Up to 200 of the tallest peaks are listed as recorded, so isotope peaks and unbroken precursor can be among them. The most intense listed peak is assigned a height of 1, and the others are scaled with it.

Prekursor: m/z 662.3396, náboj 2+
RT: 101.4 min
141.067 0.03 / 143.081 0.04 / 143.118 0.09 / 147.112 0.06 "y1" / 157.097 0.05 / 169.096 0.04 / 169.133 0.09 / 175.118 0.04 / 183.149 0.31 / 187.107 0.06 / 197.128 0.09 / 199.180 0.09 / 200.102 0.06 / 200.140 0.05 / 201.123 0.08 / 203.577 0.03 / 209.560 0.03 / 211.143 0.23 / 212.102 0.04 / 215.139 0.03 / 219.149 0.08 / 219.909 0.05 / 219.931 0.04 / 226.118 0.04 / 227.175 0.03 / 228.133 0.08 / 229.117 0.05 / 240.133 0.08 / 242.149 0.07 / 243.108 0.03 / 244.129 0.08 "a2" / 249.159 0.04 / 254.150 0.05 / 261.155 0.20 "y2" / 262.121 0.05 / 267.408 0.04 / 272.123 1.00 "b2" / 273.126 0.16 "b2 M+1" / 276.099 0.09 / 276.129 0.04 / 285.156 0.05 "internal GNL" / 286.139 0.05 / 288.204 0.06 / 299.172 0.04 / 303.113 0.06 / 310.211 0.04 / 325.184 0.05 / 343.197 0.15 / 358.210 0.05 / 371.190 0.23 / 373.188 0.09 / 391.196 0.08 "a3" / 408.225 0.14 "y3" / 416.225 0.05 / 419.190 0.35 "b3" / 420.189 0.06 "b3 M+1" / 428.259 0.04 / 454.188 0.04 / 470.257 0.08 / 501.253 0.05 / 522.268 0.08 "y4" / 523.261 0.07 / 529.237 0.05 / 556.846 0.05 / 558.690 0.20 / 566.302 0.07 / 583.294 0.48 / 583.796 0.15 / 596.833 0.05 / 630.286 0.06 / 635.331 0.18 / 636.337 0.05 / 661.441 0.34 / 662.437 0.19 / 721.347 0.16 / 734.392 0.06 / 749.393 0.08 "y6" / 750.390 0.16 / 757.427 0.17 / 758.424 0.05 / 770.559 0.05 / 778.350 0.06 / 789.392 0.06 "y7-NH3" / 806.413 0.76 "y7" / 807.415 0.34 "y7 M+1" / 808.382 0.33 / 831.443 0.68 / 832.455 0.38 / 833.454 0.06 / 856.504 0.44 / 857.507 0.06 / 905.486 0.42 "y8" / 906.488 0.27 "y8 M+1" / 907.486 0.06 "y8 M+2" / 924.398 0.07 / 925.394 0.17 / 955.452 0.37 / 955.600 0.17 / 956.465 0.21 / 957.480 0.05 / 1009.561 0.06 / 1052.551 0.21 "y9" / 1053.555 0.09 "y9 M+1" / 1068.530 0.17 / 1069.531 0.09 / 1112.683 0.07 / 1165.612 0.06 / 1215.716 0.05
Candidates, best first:
1. [Carbamyl]-N[Deamidated]LFVGNLNFNK	near certain, 99%
PTMs: carbamylation on the N-terminus and deamidation on N1 | Monoisotopic mass: 1322.6619 Da | From protein: Nucleolin (NCL, P19338) | Protein positions: 308-318 | Protein's organism: Homo sapiens | Residues the ladder does not order: N1-L2, N6-L7

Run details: The sample analysed here came from Homo sapiens. Precursors were fragmented using HCD.